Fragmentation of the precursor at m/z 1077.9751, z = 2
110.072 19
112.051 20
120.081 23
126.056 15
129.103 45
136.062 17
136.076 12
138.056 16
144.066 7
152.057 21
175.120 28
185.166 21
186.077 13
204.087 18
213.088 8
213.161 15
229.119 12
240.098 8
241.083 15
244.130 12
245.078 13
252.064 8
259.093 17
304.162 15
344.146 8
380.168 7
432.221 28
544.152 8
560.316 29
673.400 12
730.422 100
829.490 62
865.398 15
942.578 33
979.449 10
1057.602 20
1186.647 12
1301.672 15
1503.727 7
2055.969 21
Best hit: VLDDES[Phospho]DDEDIVGLKQER - 0.99
Molecular formula: C85H140N23O40P
Monoisotopic mass: 2153.9366 Da
Explained intensity: 57%
From protein: Uncharacterized protein (A0A913XZA3)
Position in protein: 435-452
Precursor neutral mass: 2153.936 Da
Explained peaks:
110.072 19 ?
112.051 20 ?
120.081 23 ?
126.056 15 ?
129.103 45 ?
136.062 17 ?
136.076 12 ?
138.056 16 ?
144.066 7 ?
152.057 21 ?
175.120 28 y1
185.166 21 a2
186.077 13 ?
204.087 18 ?
213.088 8 ?
213.161 15 b2
229.119 12 internal-LD
240.098 8 ?
241.083 15 ?
244.130 12 ?
245.078 13 internal-DE
252.064 8 ?
259.093 17 ?
304.162 15 y2
344.146 8 internal-LDD
380.168 7 ?
432.221 28 y3
544.152 8 ?
560.316 29 y4
673.400 12 y5
730.422 100 y6
829.490 62 y7
865.398 15 y15-H3PO4 2+
942.578 33 y8
979.449 10 y17-H3PO4 2+
1057.602 20 y9
1186.647 12 y10
1301.672 15 y11
1503.727 7 ?
2055.969 21 ?

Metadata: The sample originates from Exaiptasia diaphana. The digesting enzyme was trypsin. Processing: isotope clusters collapsed and converted to charge 1; other peaks left as measured.